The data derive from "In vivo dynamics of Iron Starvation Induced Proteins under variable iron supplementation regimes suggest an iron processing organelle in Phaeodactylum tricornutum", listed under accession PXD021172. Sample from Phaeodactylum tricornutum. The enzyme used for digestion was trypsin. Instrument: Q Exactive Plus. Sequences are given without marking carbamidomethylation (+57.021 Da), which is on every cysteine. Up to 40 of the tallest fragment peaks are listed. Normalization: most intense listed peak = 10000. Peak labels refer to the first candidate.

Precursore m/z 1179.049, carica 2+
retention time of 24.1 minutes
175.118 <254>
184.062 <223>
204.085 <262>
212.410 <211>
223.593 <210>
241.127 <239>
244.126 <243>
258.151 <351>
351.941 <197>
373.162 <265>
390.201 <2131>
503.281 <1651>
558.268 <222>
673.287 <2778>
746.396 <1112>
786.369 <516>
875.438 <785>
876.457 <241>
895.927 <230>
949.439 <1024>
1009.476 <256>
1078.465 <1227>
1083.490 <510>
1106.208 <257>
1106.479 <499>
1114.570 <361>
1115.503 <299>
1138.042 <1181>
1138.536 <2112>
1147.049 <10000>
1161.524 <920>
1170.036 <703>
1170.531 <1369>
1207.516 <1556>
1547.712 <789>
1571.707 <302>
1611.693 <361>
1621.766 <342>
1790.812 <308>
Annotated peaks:
ion	m/z
y3 +NEK	390.201
y4 +I	503.281
y7 +SGV	746.396
y8 +E	875.438
y13	1571.707
b2 +TR	258.151
b5 +EGN	558.268
b6 +D	673.287
b7 +L	786.369
b8 +Y	949.439
b9 +E	1078.465
b10 +E	1207.516
b13 +M[Oxidation]KE	1611.693
b2-NH3	241.127
b16-CH4SO	1790.812
precursor-CH4SO(2+)	1147.049
precursor-H2O(2+)	1170.036
precursor-NH3(2+)	1170.531
internal-SGV	244.126
Best hit: TREGNDLYEEM[Oxidation]KESGVINEK
Certainty: secure
PTMs: oxidation on M11 | Explained intensity: 74% | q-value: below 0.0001 | From protein: ATP synthase subunit beta, chloroplastic (atpB, A0T0D2) | Location: 190-209 | Protein's organism: Phaeodactylum tricornutum